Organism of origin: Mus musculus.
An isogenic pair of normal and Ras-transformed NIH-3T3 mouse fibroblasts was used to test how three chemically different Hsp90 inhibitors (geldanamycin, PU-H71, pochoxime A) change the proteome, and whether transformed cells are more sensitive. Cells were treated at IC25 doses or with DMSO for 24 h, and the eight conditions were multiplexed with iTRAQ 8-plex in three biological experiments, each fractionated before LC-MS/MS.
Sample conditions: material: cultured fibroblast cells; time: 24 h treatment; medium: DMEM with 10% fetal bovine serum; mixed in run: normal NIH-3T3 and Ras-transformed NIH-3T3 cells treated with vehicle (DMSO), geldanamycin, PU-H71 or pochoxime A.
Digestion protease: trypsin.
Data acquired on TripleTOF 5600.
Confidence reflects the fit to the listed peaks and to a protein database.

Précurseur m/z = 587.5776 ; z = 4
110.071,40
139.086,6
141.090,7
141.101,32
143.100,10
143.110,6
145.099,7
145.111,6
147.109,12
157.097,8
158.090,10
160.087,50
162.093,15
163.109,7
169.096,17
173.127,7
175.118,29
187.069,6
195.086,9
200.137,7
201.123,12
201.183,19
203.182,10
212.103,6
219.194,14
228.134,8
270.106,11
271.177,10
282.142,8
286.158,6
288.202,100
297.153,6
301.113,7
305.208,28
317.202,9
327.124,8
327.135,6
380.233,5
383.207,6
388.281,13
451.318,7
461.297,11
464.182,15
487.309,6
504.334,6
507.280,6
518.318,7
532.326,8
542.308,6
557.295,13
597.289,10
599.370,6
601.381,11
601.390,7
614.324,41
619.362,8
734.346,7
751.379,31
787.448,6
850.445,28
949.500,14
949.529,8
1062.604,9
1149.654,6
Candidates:
* [+42.0106]-AAPAK[+304.2054]GENLSLVVHGPGDIR	firm
Modified residues: acetylation on the N-terminus and an iTRAQ 8-plex tag on K5; Explained intensity: 56%; Measured neutral mass: 2346.281 Da; Residues whose order the peaks leave open: A1-P3, A4-L9, P16-D18
Peak identities: 110.071 = immonium H, 141.101 = int. AP-CO, 157.097 = a2, 158.090 = y1-NH3, 169.096 = int. AP, 173.127 = int. LS-CO, 175.118 = y1, 187.069 = int. GE, 195.086 = int. HG, 200.137 = int. NL-CO, 201.123 = int. LS, 212.103 = int. GPG, 228.134 = int. NL, 270.106 = int. PGD, 271.177 = y2-NH3, 282.142 = b3, 288.202 = y2, 301.113 = int. GEN, 557.295 = y5, 597.289 = y6-NH3, 614.324 = y6, 734.346 = y7-NH3, 751.379 = y7, 850.445 = y8, 949.529 = y9, 1062.604 = y10, 1149.654 = y11